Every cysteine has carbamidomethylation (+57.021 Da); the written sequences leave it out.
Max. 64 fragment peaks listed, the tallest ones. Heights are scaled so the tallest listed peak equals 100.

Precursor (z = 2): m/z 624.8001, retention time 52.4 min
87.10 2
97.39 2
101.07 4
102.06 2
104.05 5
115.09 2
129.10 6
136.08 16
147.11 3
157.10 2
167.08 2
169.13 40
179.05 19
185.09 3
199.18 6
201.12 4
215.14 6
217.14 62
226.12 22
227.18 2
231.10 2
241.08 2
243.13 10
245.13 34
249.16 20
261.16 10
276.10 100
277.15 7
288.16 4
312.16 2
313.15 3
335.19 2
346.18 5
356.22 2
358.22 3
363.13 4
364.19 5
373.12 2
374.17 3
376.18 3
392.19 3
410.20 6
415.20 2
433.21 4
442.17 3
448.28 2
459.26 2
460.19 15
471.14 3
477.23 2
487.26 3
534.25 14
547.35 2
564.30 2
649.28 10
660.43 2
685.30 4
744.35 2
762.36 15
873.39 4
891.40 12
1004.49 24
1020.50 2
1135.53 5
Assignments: 179.05 is y1 +C | 276.10 is y2 +P | 363.13 is y3 +S | 460.19 is y4 +P | 685.30 is y6 +PQ | 277.15 is b2 +YI | 364.19 is b3 +S | 564.30 is b5 +LS | 442.17 is y4-H2O | 346.18 is b3-H2O | 459.26 is b4-H2O | 249.16 is a2 | 288.16 is SLS internal | 313.15 is SPQ internal | 410.20 is SPQP internal | 101.07 is imm Q | 136.08 is imm Y
Candidate sequences: {"YISLSPQPSPC": "almost certain, 99%"}
Mods: only the fixed ones
Precursor mass error: +0.0 ppm
Explained intensity: 38%
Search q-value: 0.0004
Observed mass: 1247.586 Da

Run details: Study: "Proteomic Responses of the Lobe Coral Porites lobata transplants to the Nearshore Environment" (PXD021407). The sample is from Porites lobata. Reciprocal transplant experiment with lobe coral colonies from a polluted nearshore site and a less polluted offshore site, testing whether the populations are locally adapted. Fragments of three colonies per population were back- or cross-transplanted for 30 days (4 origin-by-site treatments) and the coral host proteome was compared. The sample: material: coral fragment; extract: host S9 post-mitochondrial protein fraction, tryptic digest. Proteins were subjected to digestion with trypsin. Acquired on Q Exactive with HCD.